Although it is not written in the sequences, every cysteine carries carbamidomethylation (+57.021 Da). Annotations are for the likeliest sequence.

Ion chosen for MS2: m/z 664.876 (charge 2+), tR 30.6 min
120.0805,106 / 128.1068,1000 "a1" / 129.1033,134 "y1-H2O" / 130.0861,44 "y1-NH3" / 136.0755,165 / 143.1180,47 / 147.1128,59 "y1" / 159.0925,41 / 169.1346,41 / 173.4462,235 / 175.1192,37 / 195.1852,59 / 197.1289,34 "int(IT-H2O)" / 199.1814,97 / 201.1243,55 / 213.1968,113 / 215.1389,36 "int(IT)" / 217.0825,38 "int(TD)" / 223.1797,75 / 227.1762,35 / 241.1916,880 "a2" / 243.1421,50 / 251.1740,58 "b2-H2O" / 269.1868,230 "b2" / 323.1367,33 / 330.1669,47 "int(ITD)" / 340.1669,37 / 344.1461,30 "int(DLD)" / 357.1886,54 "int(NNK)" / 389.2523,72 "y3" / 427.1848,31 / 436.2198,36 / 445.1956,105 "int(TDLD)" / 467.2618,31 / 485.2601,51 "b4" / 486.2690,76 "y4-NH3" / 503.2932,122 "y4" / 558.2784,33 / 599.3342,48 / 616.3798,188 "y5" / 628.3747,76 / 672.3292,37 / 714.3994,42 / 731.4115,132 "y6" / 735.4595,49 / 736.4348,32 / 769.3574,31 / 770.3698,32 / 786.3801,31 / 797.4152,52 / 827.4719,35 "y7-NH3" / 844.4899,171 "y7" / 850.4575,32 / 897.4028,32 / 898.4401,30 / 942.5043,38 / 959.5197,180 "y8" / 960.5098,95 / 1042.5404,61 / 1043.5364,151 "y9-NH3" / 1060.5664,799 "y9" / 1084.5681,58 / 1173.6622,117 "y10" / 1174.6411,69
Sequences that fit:
- [+42.0106]-IITDLDLNNKK (confidence 0.40)
- [+42.0106]-LITDLDLNNKK (confidence 0.40)
- something unlisted (confidence 0.20)
The I/L forms fit the peaks equally well.

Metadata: The material is from Fusobacterium nucleatum subsp. nucleatum ATCC 23726. Experimental condition: strain: ATCC 23726. Cleavage enzyme: trypsin. Note that the data were acquired on Orbitrap Fusion with HCD fragmentation.